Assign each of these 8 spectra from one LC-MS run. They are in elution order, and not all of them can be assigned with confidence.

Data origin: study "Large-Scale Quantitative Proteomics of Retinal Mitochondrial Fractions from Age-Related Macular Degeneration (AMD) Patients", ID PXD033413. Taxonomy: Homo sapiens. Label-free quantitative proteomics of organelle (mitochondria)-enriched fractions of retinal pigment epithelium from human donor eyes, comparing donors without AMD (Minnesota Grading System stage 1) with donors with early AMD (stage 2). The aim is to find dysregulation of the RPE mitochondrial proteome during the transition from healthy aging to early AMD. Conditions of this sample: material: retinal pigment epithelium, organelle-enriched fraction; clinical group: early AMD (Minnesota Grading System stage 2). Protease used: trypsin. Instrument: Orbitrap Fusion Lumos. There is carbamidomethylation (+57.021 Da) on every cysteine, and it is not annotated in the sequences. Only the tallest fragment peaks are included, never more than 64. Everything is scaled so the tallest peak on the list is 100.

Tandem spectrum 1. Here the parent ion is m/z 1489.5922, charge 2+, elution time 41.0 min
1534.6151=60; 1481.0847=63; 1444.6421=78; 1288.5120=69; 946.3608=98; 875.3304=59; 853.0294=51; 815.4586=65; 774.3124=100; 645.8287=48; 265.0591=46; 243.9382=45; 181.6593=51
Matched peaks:
  774.3124 y6
  946.3608 y8 +GD
  1288.5120 y11 +VQD
  1481.0847 prec-NH3²⁺
Ranking:
#1 TENAVCGCSPGHFCIVQDGDHCAACR (about even)
Neutral mass: 2977.170 Da

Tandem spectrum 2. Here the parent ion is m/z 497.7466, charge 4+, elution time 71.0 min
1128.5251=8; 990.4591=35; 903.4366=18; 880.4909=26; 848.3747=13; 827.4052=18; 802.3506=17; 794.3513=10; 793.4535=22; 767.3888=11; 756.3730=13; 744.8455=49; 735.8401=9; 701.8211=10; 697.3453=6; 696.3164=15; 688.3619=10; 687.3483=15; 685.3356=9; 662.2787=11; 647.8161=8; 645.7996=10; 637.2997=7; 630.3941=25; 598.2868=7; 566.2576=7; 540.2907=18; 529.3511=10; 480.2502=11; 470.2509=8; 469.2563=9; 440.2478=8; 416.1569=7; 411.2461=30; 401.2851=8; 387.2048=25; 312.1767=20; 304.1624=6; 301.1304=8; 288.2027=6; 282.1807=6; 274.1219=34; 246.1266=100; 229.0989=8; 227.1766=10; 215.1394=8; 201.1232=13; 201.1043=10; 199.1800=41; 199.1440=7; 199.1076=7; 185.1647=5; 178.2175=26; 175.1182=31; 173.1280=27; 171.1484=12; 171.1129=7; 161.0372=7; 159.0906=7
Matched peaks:
  175.1182 y1 +R
  312.1767 y2 +H
  411.2461 y3 +V
  540.2907 y4 +E
  687.3483 y5 +F
  903.4366 y7 +TD
  990.4591 y8 +S
  645.7996 y10²⁺ +YH
  696.3164 y11²⁺ +T
  744.8455 y12²⁺ +P
  274.1219 b2 +CL
  387.2048 b3 +L
  735.8401 y12-H2O²⁺
  246.1266 a2
  171.1129 internal-PT-CO
  199.1076 internal-PT
  199.1800 internal-LL-CO
  227.1766 internal-LL
  301.1304 internal-YH
Ranking:
#1 CLLIPTYHSTDFEVHR (almost certain)
Elemental formula: C89H134N24O26S
Matched intensity: 52%
Bond coverage: 12 of 15
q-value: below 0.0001
Neutral mass: 1986.957 Da

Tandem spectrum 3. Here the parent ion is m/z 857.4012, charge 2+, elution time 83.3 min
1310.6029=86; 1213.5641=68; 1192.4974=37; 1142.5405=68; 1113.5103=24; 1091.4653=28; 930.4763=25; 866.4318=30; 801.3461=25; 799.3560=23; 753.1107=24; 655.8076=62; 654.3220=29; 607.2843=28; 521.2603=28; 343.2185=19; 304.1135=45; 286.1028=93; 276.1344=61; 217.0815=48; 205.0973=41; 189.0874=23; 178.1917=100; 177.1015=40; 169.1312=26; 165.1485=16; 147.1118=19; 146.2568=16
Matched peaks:
  147.1118 y1 +K
  521.2603 y5
  866.4318 y8 +MTL
  1142.5405 y10 +FE
  1213.5641 y11 +A
  607.2843 y11²⁺
  217.0815 b2 +ES
  189.0874 a2
Ranking:
#1 ESVNAAFEMTLTEGSK (highly likely)
Elemental formula: C72H116N18O28S
Matched intensity: 28%
Bond coverage: 6 of 15
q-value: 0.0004
Neutral mass: 1712.788 Da

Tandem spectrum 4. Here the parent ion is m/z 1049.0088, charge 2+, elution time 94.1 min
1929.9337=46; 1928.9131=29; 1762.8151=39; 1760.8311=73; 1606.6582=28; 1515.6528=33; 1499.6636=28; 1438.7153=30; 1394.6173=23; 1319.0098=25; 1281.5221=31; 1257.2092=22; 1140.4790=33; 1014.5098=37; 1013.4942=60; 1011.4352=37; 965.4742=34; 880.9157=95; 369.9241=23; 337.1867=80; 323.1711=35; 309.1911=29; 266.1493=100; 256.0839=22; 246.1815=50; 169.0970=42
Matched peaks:
  246.1815 y2 +VK
  1760.8311 y18
  880.9157 y18²⁺
  1928.9131 y20 +PA
  1013.4942 y21²⁺ +P
  169.0970 b2 +AP
  266.1493 b3 +P
  337.1867 b4 +A
  309.1911 a4
  323.1711 internal-PAPG
Ranking:
#1 APPAPGPASGGSGEVDELFDVK (about even)
Neutral mass: 2096.003 Da

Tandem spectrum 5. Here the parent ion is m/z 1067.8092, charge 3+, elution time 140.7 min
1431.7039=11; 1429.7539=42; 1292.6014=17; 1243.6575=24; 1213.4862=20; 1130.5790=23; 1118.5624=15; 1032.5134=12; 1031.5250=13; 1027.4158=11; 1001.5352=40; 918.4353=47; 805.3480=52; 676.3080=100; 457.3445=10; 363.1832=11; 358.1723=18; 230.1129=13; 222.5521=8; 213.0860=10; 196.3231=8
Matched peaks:
  363.1832 y3 +MGR
  676.3080 y6 +PSE
  805.3480 y7 +E
  918.4353 y8 +L
  1031.5250 y9 +L
  1118.5624 y10 +S
  1292.6014 y12 +SS
  230.1129 b2 +TQ
  358.1723 b3 +Q
  1027.4158 b8
  1213.4862 b10 +AD
  213.0860 b2-NH3
Ranking:
#1 TQQFFDEMADPDLLEESSSLLEPSEMGR (highly likely)
Elemental formula: C136H209N33O52S2
Matched intensity: 65%
Bond coverage: 11 of 27
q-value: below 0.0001
Neutral mass: 3200.406 Da

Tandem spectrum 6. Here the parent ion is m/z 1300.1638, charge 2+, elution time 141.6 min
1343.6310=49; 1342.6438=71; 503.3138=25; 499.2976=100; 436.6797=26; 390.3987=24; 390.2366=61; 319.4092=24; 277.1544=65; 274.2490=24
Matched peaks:
  499.2976 y4
  1342.6438 y12
  277.1544 b2 +LY
  390.2366 b3 +I
  503.3138 b4 +L
Ranking:
#1 LYILLPLDCGVPDNLSMADPNIR (about even)
Neutral mass: 2598.313 Da

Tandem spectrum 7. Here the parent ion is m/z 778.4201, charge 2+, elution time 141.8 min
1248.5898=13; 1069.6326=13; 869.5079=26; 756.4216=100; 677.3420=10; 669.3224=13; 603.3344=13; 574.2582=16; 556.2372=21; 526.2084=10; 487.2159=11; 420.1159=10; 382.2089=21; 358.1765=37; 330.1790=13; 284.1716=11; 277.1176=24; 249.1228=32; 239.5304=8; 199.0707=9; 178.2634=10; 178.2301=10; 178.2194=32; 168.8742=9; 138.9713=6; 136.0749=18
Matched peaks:
  756.4216 y7
  869.5079 y8 +L
  1069.6326 y10 +SL
  358.1765 b3 +(pyro)-QFV
  487.2159 b4 +E
  574.2582 b5 +S
  556.2372 b5-H2O
  669.3224 b6-H2O
  330.1790 a3
  382.2089 internal-LPGN
Ranking:
#1 (pyro)-QFVESLLPGNLVEK (highly likely)
Elemental formula: C72H114N16O22
Matched intensity: 54%
Bond coverage: 5 of 13
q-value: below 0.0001
Neutral mass: 1554.826 Da

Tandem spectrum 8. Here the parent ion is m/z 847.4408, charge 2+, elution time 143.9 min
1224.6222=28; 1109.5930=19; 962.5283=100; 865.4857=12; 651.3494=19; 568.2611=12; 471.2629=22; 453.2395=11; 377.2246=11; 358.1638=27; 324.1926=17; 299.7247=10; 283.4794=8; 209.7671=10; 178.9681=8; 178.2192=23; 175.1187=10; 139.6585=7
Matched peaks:
  175.1187 y1 +R
  651.3494 y5
  865.4857 y7 +TI
  962.5283 y8 +P
  1109.5930 y9 +F
  1224.6222 y10 +D
  324.1926 b3-NH3
  453.2395 b4-NH3
  568.2611 b5-NH3
Ranking:
#1 QVLEDFPTISLEFR (highly likely)
Elemental formula: C78H120N18O24
Matched intensity: 65%
Bond coverage: 6 of 13
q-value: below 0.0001
Neutral mass: 1692.867 Da